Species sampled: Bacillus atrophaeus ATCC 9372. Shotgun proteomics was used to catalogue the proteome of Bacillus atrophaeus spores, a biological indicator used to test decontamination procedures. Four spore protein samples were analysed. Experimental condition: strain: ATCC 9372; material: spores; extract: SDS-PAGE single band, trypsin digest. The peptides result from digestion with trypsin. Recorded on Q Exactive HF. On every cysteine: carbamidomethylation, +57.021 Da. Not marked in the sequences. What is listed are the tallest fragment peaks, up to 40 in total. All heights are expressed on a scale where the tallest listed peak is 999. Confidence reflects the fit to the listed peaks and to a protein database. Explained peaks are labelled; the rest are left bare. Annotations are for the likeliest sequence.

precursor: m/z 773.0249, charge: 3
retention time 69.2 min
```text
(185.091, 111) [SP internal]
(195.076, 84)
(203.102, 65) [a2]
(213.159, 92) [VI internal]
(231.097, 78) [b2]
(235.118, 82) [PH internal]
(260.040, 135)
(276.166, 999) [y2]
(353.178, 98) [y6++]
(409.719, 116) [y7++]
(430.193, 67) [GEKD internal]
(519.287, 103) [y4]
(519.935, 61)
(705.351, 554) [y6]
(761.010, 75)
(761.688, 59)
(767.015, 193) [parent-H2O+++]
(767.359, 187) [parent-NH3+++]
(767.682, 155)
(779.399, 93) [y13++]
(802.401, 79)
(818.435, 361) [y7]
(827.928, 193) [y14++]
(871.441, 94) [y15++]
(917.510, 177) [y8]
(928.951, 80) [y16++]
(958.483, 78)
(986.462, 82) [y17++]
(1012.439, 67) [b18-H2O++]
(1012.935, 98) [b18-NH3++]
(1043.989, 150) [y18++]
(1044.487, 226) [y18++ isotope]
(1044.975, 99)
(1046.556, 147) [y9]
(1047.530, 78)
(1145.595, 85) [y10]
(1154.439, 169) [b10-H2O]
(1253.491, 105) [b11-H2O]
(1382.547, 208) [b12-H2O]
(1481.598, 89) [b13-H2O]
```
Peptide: ETDDDSPHFQVEVIGEKDTR (99%)
Modifications: none
Calculated mass: 2316.0506 Da
Backbone bonds with an ion: 13 of 19
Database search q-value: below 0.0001
From protein: DUF2278 family protein (BATR1942_13790, A0ABM5M0W9)
Neutral mass: 2316.053 Da